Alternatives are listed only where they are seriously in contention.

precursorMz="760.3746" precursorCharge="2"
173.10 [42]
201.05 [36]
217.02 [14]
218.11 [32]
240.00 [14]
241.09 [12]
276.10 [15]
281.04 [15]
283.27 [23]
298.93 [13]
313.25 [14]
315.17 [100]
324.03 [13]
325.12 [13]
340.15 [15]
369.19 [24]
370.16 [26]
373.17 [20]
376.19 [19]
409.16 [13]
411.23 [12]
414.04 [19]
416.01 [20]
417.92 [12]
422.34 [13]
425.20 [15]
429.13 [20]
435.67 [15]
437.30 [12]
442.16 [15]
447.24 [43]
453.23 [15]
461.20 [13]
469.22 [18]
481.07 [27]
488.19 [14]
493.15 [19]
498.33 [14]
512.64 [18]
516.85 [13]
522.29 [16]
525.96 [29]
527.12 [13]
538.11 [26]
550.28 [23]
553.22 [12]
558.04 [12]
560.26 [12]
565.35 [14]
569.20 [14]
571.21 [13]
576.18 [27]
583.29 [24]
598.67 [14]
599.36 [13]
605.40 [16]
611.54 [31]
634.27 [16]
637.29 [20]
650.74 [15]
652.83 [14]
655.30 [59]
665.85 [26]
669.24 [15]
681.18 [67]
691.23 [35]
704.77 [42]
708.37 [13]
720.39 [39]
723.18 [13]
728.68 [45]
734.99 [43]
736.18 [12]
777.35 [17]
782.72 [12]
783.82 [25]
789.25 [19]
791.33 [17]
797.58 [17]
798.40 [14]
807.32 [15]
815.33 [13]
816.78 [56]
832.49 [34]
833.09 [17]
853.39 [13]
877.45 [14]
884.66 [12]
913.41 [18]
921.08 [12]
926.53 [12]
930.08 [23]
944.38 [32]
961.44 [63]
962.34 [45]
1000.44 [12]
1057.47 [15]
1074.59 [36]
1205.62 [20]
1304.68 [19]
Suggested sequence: SLNMIEQQEATQK - very high, 99%
PTMs: none | Theoretical neutral mass: 1518.7348 Da | Intensity explained: 24% | Backbone bonds with an ion: 8 of 12 | Protein: Type II secretion system protein GspC N-terminal domain-containing protein (Tery_4317, Q10WR2) | Order taken from the database: S1-L2, T11-K13
Ions assigned:
m/z 173.10: a2
m/z 201.05: b2
m/z 315.17: b3
m/z 376.19: y3
m/z 429.13: b4-NH3
m/z 447.24: y4
m/z 576.18: y5
m/z 832.49: y7
m/z 926.53: b8-H2O
m/z 944.38: b8
m/z 961.44: y8
m/z 962.34: y8 iso1
m/z 1074.59: y9
m/z 1205.62: y10

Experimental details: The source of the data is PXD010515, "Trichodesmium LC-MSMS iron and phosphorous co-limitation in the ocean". Organism(s): Trichodesmium erythraeum IMS101. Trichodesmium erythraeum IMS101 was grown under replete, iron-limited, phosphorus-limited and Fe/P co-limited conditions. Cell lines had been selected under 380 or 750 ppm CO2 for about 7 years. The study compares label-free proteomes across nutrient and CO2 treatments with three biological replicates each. Sample conditions: strain: IMS101. Proteins were digested with trypsin. Instrument for these spectra: Orbitrap Fusion. Fragment masses are of low resolution, good to about 0.5 m/z.